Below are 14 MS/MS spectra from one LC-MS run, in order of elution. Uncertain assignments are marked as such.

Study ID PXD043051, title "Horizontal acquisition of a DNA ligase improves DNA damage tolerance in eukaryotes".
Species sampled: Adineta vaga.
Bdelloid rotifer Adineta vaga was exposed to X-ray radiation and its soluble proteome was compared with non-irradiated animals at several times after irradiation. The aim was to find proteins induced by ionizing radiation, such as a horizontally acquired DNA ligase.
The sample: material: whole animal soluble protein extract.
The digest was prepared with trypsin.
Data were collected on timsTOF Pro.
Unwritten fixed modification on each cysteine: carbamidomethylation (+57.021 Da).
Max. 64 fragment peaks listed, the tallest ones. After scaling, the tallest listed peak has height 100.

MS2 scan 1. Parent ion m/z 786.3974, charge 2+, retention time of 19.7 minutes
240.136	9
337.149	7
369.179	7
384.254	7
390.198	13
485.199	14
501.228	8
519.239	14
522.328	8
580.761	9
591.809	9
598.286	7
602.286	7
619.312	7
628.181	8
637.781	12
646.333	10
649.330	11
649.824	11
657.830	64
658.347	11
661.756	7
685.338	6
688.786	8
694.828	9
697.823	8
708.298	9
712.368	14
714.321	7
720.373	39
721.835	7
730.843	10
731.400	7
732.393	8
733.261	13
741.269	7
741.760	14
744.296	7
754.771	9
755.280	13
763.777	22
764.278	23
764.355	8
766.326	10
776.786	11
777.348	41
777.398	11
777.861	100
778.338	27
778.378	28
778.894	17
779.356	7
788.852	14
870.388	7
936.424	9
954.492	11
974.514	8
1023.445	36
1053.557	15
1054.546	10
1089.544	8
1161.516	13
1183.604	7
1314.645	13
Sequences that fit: no confident match

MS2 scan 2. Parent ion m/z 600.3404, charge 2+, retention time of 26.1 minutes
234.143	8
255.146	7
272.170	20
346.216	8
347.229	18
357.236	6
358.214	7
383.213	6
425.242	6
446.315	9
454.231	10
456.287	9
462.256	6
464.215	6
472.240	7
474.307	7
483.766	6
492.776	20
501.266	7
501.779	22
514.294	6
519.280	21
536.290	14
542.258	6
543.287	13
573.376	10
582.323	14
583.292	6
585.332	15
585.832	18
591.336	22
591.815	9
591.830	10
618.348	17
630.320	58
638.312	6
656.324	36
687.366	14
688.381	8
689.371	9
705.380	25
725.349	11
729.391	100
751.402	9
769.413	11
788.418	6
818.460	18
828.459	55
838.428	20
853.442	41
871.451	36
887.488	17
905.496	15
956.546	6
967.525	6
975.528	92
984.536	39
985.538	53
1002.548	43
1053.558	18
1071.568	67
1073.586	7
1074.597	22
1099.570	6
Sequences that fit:
* KS[-18.0106]PSLSVGDISK | 0.80
* KSPS[-18.0106]LSVGDISK | 0.05
Identified fragments under the best match: y(2) at 234.14 | y(3) at 347.23 | y(4) at 462.26 | b(10)++ at 483.77 | y(10)-H2O++ at 492.78 | y(5)-H2O at 501.27 | y(10)++ at 501.78 | y(5) at 519.28 | y(11)++ at 536.29 | b(6) at 582.32 | precursor-H2O++ at 591.34 | precursor-NH3++ at 591.82 | y(6) at 618.35 | y(7)-H2O at 687.37 | y(7) at 705.38 | y(8) at 818.46 | b(9) at 853.44 | y(9)-H2O at 887.49 | y(9) at 905.50 | y(10)-H2O at 984.54 | y(10) at 1002.55 | b(11) at 1053.56 | y(11) at 1071.57

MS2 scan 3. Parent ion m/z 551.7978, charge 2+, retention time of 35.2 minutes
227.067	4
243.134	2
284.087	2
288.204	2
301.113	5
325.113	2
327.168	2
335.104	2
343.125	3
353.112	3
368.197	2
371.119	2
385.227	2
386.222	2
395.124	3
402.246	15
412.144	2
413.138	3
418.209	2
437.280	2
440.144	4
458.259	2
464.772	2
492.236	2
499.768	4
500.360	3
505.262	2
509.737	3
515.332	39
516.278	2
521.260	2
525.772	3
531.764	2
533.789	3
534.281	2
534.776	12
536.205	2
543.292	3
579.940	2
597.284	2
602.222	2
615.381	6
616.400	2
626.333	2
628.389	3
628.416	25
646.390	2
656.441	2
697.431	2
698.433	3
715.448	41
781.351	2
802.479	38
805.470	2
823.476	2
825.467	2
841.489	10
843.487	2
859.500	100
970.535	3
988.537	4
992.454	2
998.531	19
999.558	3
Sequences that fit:
* NEGSSIINVR[+14.0157] | 0.90
Precursor mass error: +2.9 ppm; Intensity explained: 67%; Stretches of unproven order: V9-R10
Identified fragments: b(2)-NH3 at 227.07 | b(3)-NH3 at 284.09 | y(2) at 288.20 | b(3) at 301.11 | b(4)-NH3 at 371.12 | y(3) at 402.25 | y(4) at 515.33 | y(5) at 628.42 | y(6)-H2O at 697.43 | y(6) at 715.45 | y(7) at 802.48 | y(8)-H2O at 841.49 | y(8) at 859.50 | y(9)-H2O at 970.54 | y(9) at 988.54

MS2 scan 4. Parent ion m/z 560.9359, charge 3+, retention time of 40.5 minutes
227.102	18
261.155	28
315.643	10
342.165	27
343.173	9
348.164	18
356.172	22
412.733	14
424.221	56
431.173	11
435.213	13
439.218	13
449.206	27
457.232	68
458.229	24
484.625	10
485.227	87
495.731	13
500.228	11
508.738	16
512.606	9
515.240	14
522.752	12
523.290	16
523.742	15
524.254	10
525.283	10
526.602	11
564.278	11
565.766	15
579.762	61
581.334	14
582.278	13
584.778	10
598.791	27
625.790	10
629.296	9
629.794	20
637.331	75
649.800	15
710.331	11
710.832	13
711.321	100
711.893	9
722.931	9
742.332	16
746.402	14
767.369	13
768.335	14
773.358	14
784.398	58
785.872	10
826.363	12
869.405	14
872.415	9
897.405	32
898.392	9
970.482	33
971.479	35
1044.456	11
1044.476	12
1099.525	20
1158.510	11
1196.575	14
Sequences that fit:
* LD[-18.0106]HHPEWFNVYNK | 0.85
Precursor mass error: +0.8 ppm; Intensity explained: 64%; Stretches of unproven order: L1-H3, N12-K13
Identified fragments: internal PE at 227.10 | y(2) at 261.16 | b(3) at 348.16 | y(3) at 424.22 | b(7)++ at 449.21 | a(4) at 457.23 | b(4) at 485.23 | y(4) at 523.29 | internal FNVY at 524.25 | b(5)-H2O at 564.28 | b(9)++ at 579.76 | b(5) at 582.28 | y(9)++ at 598.79 | b(10)++ at 629.30 | y(5) at 637.33 | b(11)++ at 710.83 | b(6) at 711.32 | y(6)-NH3 at 767.37 | y(6) at 784.40 | a(7) at 869.41 | b(7) at 897.41 | y(7) at 970.48 | y(7) isotope at 971.48 | b(8) at 1044.48 | y(8) at 1099.53 | b(9) at 1158.51 | y(9) at 1196.58

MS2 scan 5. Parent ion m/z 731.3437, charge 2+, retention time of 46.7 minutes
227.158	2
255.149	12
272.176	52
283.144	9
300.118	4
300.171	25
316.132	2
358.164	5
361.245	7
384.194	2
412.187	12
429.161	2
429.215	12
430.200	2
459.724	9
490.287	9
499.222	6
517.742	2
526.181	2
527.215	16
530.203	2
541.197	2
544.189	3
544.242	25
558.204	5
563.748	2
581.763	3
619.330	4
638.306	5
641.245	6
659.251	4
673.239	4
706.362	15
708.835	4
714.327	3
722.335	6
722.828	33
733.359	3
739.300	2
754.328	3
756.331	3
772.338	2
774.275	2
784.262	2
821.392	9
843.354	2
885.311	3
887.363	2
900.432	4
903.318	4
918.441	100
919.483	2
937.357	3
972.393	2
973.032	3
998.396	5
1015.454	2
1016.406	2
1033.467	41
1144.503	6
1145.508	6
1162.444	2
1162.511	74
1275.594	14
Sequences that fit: unassigned

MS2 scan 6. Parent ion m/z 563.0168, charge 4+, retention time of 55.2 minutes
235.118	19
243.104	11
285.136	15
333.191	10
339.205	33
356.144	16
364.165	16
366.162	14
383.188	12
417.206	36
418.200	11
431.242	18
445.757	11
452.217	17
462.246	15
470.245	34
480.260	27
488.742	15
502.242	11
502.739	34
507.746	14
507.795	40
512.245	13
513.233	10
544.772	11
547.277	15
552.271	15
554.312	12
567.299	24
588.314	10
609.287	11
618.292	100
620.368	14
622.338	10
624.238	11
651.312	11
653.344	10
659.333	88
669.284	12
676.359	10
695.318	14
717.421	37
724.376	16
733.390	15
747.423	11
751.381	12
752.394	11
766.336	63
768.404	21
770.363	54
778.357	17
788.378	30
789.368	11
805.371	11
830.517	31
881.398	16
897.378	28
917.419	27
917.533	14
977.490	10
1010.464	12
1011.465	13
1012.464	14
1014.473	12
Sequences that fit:
* PQLMPHESTVDPEEPMHFK | 0.99
Precursor mass error: +3.9 ppm; Intensity explained: 48%; Stretches of unproven order: P1-Q2, H6-E7, S8-D11, P15-M16, H17-K19
Identified fragments: internal PH at 235.12 | internal HF at 285.14 | b(3) at 339.21 | internal PEE at 356.14 | internal PHE at 364.17 | internal MPH at 366.16 | b(7)++ at 417.21 | y(3) at 431.24 | b(4) at 470.25 | b(9)-H2O++ at 502.24 | y(8)++ at 507.75 | internal PMHF at 513.23 | b(10)-NH3++ at 552.27 | b(5) at 567.30 | b(11)-H2O++ at 609.29 | b(11)++ at 618.29 | internal PHESTV at 651.31 | y(5) at 659.33 | y(6)-H2O at 770.36 | y(6) at 788.38 | y(15)-H2O++ at 881.40 | y(7) at 917.42 | y(17)++ at 1012.46 | y(8) at 1014.47

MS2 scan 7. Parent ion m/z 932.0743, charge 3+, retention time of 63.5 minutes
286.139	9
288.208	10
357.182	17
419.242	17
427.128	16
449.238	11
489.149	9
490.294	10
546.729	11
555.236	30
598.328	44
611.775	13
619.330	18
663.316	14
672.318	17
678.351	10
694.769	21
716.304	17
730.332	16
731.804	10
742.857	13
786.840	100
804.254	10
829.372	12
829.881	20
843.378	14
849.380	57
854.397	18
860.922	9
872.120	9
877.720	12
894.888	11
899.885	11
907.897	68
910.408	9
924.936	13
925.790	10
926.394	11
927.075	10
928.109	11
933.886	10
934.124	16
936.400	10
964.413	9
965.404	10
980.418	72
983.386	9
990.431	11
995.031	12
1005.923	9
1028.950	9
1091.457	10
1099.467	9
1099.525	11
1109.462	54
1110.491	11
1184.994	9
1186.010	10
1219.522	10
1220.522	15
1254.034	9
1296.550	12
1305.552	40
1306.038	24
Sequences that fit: no confident match

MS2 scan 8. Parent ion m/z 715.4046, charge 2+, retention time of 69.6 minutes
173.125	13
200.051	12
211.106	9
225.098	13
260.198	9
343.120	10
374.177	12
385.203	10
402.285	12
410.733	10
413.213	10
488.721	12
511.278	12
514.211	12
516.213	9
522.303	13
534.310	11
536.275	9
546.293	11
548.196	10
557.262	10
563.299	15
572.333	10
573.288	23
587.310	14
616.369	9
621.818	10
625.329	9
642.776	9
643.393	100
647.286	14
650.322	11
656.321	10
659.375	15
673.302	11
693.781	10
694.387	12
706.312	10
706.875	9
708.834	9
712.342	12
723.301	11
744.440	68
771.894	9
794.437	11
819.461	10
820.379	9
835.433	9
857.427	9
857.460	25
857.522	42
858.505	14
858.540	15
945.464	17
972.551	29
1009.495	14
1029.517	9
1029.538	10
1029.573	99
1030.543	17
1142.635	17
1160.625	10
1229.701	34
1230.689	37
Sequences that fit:
* TVSLGDLTGANLVR[+14.0157] | 0.80
Identified fragments: a(2) at 173.13 | b(6) at 573.29 | y(6) at 643.39 | y(7) at 744.44 | y(8) at 857.52 | y(9) at 972.55 | b(11) at 1029.52 | y(10) at 1029.57 | y(11) at 1142.64 | y(12) at 1229.70

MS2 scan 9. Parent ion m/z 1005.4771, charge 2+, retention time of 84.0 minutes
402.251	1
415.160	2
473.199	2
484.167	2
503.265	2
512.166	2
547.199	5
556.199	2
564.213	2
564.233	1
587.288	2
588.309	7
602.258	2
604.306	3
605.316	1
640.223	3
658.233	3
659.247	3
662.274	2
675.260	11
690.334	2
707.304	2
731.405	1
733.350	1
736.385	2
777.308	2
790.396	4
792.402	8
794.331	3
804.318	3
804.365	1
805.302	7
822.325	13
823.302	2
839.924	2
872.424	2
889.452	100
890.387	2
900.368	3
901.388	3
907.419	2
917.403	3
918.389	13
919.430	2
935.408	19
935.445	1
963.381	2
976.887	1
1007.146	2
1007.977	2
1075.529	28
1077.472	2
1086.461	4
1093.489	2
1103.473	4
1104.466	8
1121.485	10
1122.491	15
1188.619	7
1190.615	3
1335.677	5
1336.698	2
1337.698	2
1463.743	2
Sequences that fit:
* DSQ[+0.9840]TNQFLWPGFGENIR | 0.75
* DSQTN[+0.9840]QFLWPGFGENIR | 0.25
Identified fragments under the best match: y(3) at 402.25 | internal Q[+0.9840]TNQ at 473.20 | internal NQFL at 503.27 | b(5) at 547.20 | y(5) at 588.31 | internal PGFGEN at 602.26 | b(6)-NH3 at 658.23 | b(6) at 675.26 | y(7) at 792.40 | a(7) at 794.33 | b(7)-H2O at 804.32 | b(7)-NH3 at 805.30 | b(7) at 822.33 | y(14)++ at 839.92 | y(8)-NH3 at 872.42 | y(8) at 889.45 | a(8) at 907.42 | b(8)-H2O at 917.40 | b(8)-NH3 at 918.39 | b(8) at 935.41 | y(9) at 1075.53 | a(9) at 1093.49 | b(9)-H2O at 1103.47 | b(9)-NH3 at 1104.47 | b(9) at 1121.49 | y(10) at 1188.62 | y(11) at 1335.68 | y(12) at 1463.74

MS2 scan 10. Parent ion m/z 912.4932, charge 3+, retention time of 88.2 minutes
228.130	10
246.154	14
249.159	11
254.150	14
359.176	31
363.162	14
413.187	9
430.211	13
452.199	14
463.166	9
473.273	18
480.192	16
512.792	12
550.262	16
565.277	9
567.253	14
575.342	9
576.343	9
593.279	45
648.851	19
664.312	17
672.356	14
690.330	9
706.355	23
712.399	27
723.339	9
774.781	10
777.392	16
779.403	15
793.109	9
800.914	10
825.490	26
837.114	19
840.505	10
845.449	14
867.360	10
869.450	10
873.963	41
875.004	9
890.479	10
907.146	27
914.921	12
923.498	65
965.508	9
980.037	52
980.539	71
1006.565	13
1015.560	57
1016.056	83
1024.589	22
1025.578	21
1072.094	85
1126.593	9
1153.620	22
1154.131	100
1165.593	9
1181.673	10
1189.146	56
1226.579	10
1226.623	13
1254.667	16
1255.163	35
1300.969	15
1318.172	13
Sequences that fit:
* INMAYLAIVGSHAVN[+0.9840]GVAQIHSDLLK | 0.95
Precursor mass error: +3.7 ppm; Intensity explained: 62%; Stretches of unproven order: I1-N2, S11-V17, A18-Q19, S22-K26
Identified fragments: b(2) at 228.13 | b(3) at 359.18 | b(4)-NH3 at 413.19 | b(4) at 430.21 | internal NMAY at 480.19 | y(9)++ at 512.79 | a(5) at 565.28 | y(5) at 575.34 | b(5) at 593.28 | b(6) at 706.36 | y(6) at 712.40 | b(7) at 777.39 | y(7) at 825.49 | y(16)++ at 845.45 | y(17)++ at 873.96 | b(8) at 890.48 | y(18)++ at 923.50 | y(19)++ at 980.04 | y(19)++ isotope at 980.54 | y(9)-H2O at 1006.57 | y(20)++ at 1015.56 | y(20)++ isotope at 1016.06 | y(9) at 1024.59 | y(21)++ at 1072.09 | y(22)++ at 1153.62 | y(23)++ at 1189.15 | y(24)++ at 1254.67 | y(24)++ isotope at 1255.16

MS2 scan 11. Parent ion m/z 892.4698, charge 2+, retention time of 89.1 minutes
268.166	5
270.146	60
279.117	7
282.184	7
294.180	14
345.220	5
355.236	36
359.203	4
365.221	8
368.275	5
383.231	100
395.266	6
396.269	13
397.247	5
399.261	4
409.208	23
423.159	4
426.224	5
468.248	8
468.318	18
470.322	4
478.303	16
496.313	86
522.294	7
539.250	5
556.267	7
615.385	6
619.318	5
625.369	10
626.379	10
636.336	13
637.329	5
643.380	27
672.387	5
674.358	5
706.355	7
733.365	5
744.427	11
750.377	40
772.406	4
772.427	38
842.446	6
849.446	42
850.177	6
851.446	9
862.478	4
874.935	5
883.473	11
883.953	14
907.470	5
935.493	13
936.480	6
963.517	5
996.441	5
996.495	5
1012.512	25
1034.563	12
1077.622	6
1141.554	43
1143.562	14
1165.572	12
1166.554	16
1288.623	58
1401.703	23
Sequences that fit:
* TPALIFEYVNNLDFK | 0.75
Identified fragments: b(3) at 270.15 | internal PAL at 282.18 | y(2) at 294.18 | a(4) at 355.24 | b(4)-H2O at 365.22 | b(4) at 383.23 | internal PALI at 395.27 | y(3) at 409.21 | a(5) at 468.32 | b(5)-H2O at 478.30 | b(5) at 496.31 | y(4) at 522.29 | internal FEYV at 539.25 | a(6) at 615.39 | y(5)-NH3 at 619.32 | b(6)-H2O at 625.37 | y(5) at 636.34 | b(6) at 643.38 | a(7) at 744.43 | y(6) at 750.38 | b(7) at 772.43 | y(7) at 849.45 | precursor-H2O++ at 883.47 | precursor-NH3++ at 883.95 | b(8) at 935.49 | y(8) at 1012.51 | b(9) at 1034.56 | y(9) at 1141.55 | y(10) at 1288.62 | y(11) at 1401.70

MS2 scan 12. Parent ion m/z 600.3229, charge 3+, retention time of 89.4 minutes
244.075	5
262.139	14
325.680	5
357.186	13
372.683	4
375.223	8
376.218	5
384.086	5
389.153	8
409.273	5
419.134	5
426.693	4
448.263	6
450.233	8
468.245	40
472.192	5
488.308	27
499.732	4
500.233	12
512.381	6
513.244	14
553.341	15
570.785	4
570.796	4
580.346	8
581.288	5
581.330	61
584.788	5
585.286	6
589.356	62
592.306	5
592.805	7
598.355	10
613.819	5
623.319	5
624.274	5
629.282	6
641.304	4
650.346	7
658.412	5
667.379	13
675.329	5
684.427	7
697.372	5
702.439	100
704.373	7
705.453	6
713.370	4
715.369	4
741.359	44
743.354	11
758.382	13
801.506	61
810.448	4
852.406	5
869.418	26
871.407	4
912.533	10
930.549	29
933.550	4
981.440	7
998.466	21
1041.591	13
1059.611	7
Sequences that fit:
* [-18.0106]-ELKDICQEVLTLLDK | 0.75
Identified fragments: y(2) at 262.14 | y(3) at 375.22 | b(4)-H2O at 450.23 | b(4) at 468.25 | y(4) at 488.31 | b(8)++ at 499.73 | b(5) at 581.33 | y(5) at 589.36 | y(6)-H2O at 684.43 | y(6) at 702.44 | y(12)-NH3++ at 715.37 | b(6) at 741.36 | y(7) at 801.51 | b(7) at 869.42 | y(8)-H2O at 912.53 | y(8) at 930.55 | b(8)-NH3 at 981.44 | b(8) at 998.47

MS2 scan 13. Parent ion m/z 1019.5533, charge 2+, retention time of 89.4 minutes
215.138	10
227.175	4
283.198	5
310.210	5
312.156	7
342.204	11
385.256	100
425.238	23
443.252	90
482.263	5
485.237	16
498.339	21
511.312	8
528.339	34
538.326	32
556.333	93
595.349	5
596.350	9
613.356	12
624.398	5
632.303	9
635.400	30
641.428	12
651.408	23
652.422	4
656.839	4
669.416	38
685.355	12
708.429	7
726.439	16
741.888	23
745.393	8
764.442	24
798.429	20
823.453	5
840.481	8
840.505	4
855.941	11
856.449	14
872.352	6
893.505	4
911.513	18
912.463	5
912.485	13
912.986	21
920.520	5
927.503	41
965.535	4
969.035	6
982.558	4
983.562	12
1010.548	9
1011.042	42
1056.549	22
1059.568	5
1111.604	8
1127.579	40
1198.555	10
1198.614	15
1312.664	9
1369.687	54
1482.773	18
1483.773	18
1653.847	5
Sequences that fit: unidentified

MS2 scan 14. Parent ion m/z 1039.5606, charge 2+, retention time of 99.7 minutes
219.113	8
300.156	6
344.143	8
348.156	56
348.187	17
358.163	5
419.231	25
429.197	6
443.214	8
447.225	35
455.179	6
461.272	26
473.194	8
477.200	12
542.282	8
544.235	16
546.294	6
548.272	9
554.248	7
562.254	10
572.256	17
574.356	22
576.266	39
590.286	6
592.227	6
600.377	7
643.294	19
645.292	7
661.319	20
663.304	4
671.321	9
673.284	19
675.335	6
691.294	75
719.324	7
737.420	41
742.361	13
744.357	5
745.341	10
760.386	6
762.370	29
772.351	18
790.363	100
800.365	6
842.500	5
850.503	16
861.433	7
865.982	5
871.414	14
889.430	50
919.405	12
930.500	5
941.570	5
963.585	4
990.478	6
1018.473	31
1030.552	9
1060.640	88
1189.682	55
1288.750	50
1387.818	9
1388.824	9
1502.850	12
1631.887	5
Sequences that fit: no confident match